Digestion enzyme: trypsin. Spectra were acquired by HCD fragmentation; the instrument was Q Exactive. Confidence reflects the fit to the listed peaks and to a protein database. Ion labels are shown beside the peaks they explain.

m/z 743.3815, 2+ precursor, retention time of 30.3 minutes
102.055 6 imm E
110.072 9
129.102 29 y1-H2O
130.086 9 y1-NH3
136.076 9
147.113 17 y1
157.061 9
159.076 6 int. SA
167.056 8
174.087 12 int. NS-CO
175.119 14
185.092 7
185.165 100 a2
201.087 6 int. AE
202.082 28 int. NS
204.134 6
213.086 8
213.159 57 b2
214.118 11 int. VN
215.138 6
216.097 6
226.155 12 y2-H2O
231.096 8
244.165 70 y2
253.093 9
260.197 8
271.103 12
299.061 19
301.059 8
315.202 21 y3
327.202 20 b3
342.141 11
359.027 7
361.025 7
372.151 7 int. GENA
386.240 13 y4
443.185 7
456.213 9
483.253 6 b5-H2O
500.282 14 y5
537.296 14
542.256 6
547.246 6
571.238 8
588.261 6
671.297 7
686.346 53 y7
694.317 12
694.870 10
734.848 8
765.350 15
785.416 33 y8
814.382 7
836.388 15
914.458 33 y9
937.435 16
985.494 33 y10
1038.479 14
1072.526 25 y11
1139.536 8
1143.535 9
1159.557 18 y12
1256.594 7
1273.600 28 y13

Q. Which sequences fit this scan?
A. {"IVNSSAEVGENAAPK": "99%"}

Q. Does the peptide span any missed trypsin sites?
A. No, none.

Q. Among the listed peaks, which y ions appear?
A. y1, y2, y3, y4, y5, y7, y8, y9, y10, y11, y12 and y13.